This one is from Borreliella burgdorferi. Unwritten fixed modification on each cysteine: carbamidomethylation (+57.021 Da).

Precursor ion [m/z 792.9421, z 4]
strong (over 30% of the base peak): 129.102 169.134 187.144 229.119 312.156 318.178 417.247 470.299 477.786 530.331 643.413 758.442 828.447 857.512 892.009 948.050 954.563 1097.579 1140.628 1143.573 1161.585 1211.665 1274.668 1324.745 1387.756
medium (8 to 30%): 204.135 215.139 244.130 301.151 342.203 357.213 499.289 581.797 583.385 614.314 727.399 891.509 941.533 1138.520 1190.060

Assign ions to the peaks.
204.135 is y2 +GK, 318.178 is y3 +N, 417.247 is y4 +V, 530.331 is y5 +L, 643.413 is y6 +I, 758.442 is y7 +D, 857.512 is y8 +V, 954.563 is y9 +P, 477.786 is y9(2+), 1140.628 is y11 +GE, 1211.665 is y12 +A, 1324.745 is y13 +L, 891.509 is y17(2+), 948.050 is y18(2+) +I, 357.213 is b3 +IKD, 470.299 is b4 +I, 583.385 is b5 +L, 1161.585 is b11, 1274.668 is b12 +I, 1387.756 is b13 +I, 129.102 is y1-H2O, 301.151 is y3-NH3, 1097.579 is b11-CH4SO, 1143.573 is b11-H2O, 187.144 is TI-CO internal, 215.139 is TI internal, 229.119 is DI internal, 244.130 is KD internal, 312.156 is PVD internal, 342.203 is DIL internal, 892.009 is y17(2+) 13C

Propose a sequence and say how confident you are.
IKDILGM[Oxidation]SEGTIITLDKLAGEPVDILVNGK
Confidence in the match: 99%

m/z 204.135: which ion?
Identity of m/z 204.135: y2 - the last 2 residues (GK), charge 1+.

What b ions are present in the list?
b3, b4, b5, b11, b12 and b13.

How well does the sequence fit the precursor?
Calc. m/z 792.9414, error +0.9 ppm.

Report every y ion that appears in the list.
y2, y3, y4, y5, y6, y7, y8, y9, y11, y12, y13, y17 and y18.